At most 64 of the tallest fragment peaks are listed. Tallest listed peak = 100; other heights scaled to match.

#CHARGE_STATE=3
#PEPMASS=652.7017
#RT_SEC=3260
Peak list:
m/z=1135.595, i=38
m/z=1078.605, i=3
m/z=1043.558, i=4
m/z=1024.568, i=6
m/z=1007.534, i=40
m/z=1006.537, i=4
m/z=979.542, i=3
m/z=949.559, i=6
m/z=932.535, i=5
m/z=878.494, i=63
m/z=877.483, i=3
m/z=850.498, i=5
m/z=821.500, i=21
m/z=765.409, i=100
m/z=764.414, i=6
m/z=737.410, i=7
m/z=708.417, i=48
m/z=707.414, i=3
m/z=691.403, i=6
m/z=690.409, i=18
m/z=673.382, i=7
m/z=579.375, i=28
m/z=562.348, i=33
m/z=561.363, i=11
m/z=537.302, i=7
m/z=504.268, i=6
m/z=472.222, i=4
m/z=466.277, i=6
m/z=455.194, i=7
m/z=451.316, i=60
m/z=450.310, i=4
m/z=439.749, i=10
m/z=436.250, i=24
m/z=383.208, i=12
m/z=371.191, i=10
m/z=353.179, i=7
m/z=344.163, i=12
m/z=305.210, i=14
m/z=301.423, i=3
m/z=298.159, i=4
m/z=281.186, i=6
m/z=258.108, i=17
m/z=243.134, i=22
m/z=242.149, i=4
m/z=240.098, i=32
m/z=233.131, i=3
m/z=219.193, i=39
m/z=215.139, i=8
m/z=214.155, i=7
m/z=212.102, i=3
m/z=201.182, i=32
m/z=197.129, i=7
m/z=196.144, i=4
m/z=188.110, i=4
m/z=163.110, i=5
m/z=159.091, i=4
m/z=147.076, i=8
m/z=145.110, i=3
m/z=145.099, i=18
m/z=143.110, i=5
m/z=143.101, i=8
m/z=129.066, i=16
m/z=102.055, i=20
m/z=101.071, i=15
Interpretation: [+304.2054]-MTDLLEQIEQK[+304.2054]
ID confidence: 0.99
Other candidates: none
Modified residues: an iTRAQ 8-plex tag on the N-terminus and an iTRAQ 8-plex tag on K11; Bond coverage: 9 of 10; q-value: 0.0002; From protein: Receptor expression-enhancing protein (C7M84_004899, A0A3R7PTC9); Protein positions: 22-32; Protein's organism: Penaeus vannamei; Order taken from the database: D3-L4
Peak identities: 451.316 is y1; 579.375 is y2; 708.417 is y3; 821.500 is y4; 949.559 is y5; 1078.605 is y6; 436.250 is b1; 537.302 is b2; 765.409 is b4; 878.494 is b5; 1007.534 is b6; 1135.595 is b7; 561.363 is y2-18; 562.348 is y2-17; 690.409 is y3-18; 932.535 is y5-17; 466.277 is y5-18^2; 737.410 is a4; 850.498 is a5; 979.542 is a6; 214.155 is int QI-28; 215.139 is int LE-28; 240.098 is int EQ-18; 242.149 is int QI; 243.134 is int LE; 258.108 is int EQ; 353.179 is int LEQ-18; 371.191 is int LEQ; 101.071 is Imm-Q; 102.055 is Imm-E; 305.210 is intact tag

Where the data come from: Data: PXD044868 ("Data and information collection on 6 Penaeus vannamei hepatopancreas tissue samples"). Sample: Penaeus vannamei. Recorded for this sample: material: hepatopancreas; treatment: white spot syndrome virus infection; time: 12 h post infection. Digestion enzyme: trypsin. Recorded on Q Exactive HF.